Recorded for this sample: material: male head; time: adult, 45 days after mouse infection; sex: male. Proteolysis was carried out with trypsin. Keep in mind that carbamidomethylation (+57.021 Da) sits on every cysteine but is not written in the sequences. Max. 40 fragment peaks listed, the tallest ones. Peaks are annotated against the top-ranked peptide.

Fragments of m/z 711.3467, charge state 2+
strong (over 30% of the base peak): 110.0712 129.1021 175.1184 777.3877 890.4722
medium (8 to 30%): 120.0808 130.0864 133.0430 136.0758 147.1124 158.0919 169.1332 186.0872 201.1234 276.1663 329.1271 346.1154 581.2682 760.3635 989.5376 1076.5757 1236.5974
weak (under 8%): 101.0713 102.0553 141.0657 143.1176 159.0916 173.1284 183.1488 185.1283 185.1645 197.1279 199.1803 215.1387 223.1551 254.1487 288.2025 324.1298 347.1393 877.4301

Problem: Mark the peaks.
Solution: 175.12 = y1, 581.27 = y5, 777.39 = y7, 890.47 = y8, 989.54 = y9, 1076.58 = y10, 1236.60 = y11, 186.09 = b2, 346.12 = b3, 760.36 = y7-NH3, 158.09 = a2, 169.13 = int(PV-CO), 197.13 = int(PV), 254.15 = int(PVG), 329.13 = int(CSV-H2O), 347.14 = int(CSV), 133.04 = C(cam) immonium, 136.08 = Y immonium

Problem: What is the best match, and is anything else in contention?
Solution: NACSVLPVGYADR (0.99)

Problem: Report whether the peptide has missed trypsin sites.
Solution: Zero.

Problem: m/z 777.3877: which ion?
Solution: The peak at m/z 777.3877 is y7: the last 7 residues (PVGYADR), charge 1+.

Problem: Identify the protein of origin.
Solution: Saposin containing protein (G4LVS4), residues 496 to 508.